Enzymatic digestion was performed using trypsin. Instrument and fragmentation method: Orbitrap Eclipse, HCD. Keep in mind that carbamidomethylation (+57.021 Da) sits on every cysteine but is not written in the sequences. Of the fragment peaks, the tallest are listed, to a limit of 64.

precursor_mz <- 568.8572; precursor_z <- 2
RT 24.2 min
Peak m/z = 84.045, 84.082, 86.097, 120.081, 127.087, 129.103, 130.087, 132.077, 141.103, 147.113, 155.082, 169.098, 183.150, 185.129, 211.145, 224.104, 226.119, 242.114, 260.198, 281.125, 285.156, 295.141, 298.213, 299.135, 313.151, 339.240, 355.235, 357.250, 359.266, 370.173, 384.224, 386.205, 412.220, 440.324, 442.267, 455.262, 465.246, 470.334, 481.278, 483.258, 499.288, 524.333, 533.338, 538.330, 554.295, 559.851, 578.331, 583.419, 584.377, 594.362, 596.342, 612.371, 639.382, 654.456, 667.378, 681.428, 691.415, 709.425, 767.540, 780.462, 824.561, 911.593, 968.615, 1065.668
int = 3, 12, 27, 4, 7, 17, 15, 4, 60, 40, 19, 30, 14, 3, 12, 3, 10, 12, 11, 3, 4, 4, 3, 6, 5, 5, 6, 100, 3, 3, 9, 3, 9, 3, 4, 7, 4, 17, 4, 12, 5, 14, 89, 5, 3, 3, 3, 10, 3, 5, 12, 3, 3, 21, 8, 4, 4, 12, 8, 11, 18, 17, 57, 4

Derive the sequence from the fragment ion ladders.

With a charge of 2+, the precursor at m/z 568.8572 amounts to 1135.700 Da as a neutral molecule.

y series (read from the C-terminus; start 19.018, water plus a proton):
y1 147.113: +128.095 = K
y2 260.198: +113.085 = L/I
y3 357.250: +97.052 = P
y4 470.334: +113.084 = L/I
y5 583.419: +113.085 = L/I
y6 654.456: +71.037 = A
y7 767.540: +113.084 = L/I
y8 824.561: +57.021 = G
y9 911.593: +87.032 = S
y10 968.615: +57.022 = G
y11 1065.668: +97.053 = P
MH+ minus the last y ion: 71.04 = A

Take a proton (1.007) as the start and read the b series from the N-terminus:
b2 169.098: +168.091 = a gap that fits A + P (order open)
b3 226.119: +57.021 = G
b4 313.151: +87.032 = S
b5 370.173: +57.022 = G
b6 483.258: +113.085 = L/I
b7 554.295: +71.037 = A
b8 667.378: +113.083 = L/I
b9 780.462: +113.084 = L/I
The gap from the last b ion to the whole peptide (MH+, less water) is 338.23, which corresponds to a stretch that the mass alone does not identify

The peptide comes out as APGSGLALLPLK, calculated mass 1135.696 Da. The masses do not tell L from I, so that choice is not read from the ladders.

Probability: 99%
Annotation:
Imm-K-NH3 84.082
Imm-L/I 86.097
int. PG-CO 127.087
y1-H2O 129.103
y1-NH3 130.087
a2 141.103
y1 147.113
int. PG 155.082
b2 169.098
int. LP-CO 183.150
int. LA 185.129
int. LP 211.145
int. PGS-H2O 224.104
b3 226.119
int. PGS 242.114
y2 260.198
a4 285.156
b4-H2O 295.141
int. LAL 298.213
int. PGSG 299.135
b4 313.151
y3-H2O 339.240
int. GLAL 355.235
y3 357.250
b5 370.173
int. PGSGL 412.220
a6 455.262
b6-H2O 465.246
y4 470.334
b6 483.258
y11-H2O^2 524.333
y11^2 533.338
b7 554.295
p-H2O^2 559.851
y5 583.419
a8 639.382
y6 654.456
b8 667.378
y7 767.540
b9 780.462
y8 824.561
y9 911.593
y10 968.615
y11 1065.668